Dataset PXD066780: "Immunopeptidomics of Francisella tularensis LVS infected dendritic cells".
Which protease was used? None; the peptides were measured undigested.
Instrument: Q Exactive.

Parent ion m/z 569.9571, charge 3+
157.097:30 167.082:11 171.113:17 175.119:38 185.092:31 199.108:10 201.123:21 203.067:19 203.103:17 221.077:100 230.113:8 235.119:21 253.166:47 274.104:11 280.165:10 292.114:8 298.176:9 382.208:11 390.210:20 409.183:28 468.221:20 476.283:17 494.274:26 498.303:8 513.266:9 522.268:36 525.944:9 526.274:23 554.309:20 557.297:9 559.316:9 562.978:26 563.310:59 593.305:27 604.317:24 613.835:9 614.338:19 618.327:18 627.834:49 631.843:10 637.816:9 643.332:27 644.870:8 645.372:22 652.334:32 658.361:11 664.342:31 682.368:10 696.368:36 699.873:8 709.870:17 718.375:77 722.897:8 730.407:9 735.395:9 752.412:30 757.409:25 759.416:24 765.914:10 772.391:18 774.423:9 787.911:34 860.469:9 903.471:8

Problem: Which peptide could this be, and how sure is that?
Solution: SPSHIAAKEPTPSIASD
Assignment confidence: secure, 99%

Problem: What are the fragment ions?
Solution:
* 221.077 = y(2)
* 292.114 = y(3)
* 185.092 = b(2)
* 409.183 = b(4)
* 522.268 = b(5)
* 593.305 = b(6)
* 664.342 = b(7)
* 652.334 = b(13)++
* 787.911 = b(16)++
* 203.067 = y(2)-H2O
* 274.104 = y(3)-H2O
* 709.870 = y(14)-H2O++
* 167.082 = b(2)-H2O
* 774.423 = b(8)-H2O
* 903.471 = b(9)-H2O
* 643.332 = b(13)-H2O++
* 699.873 = b(14)-H2O++
* 735.395 = b(15)-H2O++
* 157.097 = a(2)
* 494.274 = a(5)
* 280.165 = internal-PSI-H2O
* 298.176 = internal-PSI

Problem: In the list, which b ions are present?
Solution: b2, b4, b5, b6, b7, b13 and b16.

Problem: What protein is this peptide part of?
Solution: Extended synaptotagmin-2 (Esyt2, Q3TZZ7, Mus musculus), residues 667 to 683.

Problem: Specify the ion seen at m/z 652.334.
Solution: Peak at m/z 652.334, assigned b(13)++: the first 13 residues (SPSHIAAKEPTPS), charge 2+.

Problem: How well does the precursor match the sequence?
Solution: Referenced to the computed m/z of 569.9565, the error is +1.1 ppm.